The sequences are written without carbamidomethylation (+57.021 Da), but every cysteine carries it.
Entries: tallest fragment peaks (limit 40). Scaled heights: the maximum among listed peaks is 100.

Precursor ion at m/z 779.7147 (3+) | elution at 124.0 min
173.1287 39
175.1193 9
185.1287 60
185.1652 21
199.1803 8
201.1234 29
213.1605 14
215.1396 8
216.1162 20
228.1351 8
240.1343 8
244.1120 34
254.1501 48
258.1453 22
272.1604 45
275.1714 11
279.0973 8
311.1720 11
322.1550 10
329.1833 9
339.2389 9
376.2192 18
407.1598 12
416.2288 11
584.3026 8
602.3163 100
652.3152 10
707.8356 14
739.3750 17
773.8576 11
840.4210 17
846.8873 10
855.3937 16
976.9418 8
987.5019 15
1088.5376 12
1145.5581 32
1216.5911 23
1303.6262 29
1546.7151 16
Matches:
1) ALSLGWYDQSAGTFTHPETQK (near certain)
PTMs: none | Precursor mass error: +6.4 ppm | Backbone bonds with an ion: 14 of 20
Peak labels: internal-LS-CO 173.13; b2 185.13; internal-LS 201.12; b3-H2O 254.15; y2-NH3 258.15; b3 272.16; y2 275.17; internal-YD 279.10; y3 376.22; y5-H2O 584.30; y5 602.32; y12^2 652.32; y13-NH3^2 707.84; y6 739.38; y14^2 773.86; y7 840.42; y15^2 855.39; y17^2 976.94; y9 1088.54; y10 1145.56; y11 1216.59; y12 1303.63; y14 1546.72

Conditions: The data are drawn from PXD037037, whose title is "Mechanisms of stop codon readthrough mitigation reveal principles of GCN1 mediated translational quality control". The study's record names Caenorhabditis elegans and Homo sapiens. The sample was digested using trypsin. Instrument used: Q Exactive HF. Fragmentation used: HCD.